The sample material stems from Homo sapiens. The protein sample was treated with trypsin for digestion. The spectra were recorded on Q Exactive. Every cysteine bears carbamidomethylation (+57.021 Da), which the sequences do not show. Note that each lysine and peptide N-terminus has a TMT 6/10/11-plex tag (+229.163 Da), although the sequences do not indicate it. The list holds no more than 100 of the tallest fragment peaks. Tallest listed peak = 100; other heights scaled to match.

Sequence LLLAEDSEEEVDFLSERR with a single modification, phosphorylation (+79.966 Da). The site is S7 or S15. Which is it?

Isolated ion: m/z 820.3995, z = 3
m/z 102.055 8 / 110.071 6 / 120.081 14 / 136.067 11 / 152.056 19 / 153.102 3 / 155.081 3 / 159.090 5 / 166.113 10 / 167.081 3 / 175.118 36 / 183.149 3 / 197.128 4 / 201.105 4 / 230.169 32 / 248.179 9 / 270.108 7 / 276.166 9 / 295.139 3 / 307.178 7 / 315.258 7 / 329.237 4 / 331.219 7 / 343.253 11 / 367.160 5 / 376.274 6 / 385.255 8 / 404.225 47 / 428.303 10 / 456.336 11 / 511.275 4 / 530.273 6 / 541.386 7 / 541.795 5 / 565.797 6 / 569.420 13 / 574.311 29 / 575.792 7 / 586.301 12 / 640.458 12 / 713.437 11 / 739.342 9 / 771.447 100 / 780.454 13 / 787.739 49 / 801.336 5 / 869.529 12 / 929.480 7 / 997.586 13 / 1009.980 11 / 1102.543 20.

Position of the modification: S7. Written out: LLLAEDS(ph)EEEVDFLSERR. Ion(s) y6++ at 404.225, y8++ at 511.275 and y9++ at 575.792: match for S7, no match for S15.

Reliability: very high, 99%
Ion assignments:
175.118  y1
331.219  y2
166.113  y2++
404.225  y6++
511.275  y8++
575.792  y9++
343.253  b1
456.336  b2
569.420  b3
640.458  b4
739.342  y12-H3PO4++
1009.980  y17-H3PO4++
315.258  a1
787.739  p-H3PO4+++
102.055  imm E
120.081  imm F
230.169  whole tag